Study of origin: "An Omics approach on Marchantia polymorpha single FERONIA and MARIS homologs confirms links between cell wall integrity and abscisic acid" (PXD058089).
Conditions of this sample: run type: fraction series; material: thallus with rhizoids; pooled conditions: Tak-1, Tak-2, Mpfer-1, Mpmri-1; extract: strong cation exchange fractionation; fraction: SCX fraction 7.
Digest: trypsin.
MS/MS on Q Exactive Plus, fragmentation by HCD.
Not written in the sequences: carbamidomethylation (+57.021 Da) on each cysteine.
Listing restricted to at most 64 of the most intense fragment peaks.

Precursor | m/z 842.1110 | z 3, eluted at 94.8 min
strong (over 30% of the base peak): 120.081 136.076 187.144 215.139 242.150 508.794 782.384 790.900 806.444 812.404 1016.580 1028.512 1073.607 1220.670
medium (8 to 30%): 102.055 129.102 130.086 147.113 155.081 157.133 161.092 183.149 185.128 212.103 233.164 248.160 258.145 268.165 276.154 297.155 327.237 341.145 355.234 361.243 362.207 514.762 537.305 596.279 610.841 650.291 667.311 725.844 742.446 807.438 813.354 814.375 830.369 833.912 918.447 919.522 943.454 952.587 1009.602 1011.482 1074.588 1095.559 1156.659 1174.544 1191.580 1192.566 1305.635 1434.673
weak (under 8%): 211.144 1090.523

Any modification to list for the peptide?
Reportable modification: yes; oxidation on M18.

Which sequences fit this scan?
1) TLFPAQANNAYIFGPIGM[+15.9949]AAVLTK, high, 99%

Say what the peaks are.
136.076: imm(Y)
120.081: imm(F)
508.794: y10²⁺
215.139: b2
1016.580: y10
242.150: int. AAV
1073.607: y11
1220.670: y12
806.444: y8
187.144: a2
1028.512: b10
1191.580: b11
147.113: y1
537.305: y11²⁺
183.149: int. PI-CO
362.207: b3
248.160: y2
129.102: y1-H2O
952.587: y10-CH4SO
361.243: y3
610.841: y12²⁺
1009.602: y11-CH4SO
742.446: y8-CH4SO
1174.544: b11-NH3
297.155: int. PAQ
596.279: int. PAQANN
355.234: int. AAVL
919.522: y9
155.081: int. GP
1011.482: b10-NH3
130.086: y1-NH3
268.165: int. GPI
211.144: int. PI

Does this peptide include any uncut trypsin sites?
Zero missed sites.

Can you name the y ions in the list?
y1, y2, y3, y8, y9, y10, y11 and y12.

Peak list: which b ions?
b2, b3, b10 and b11.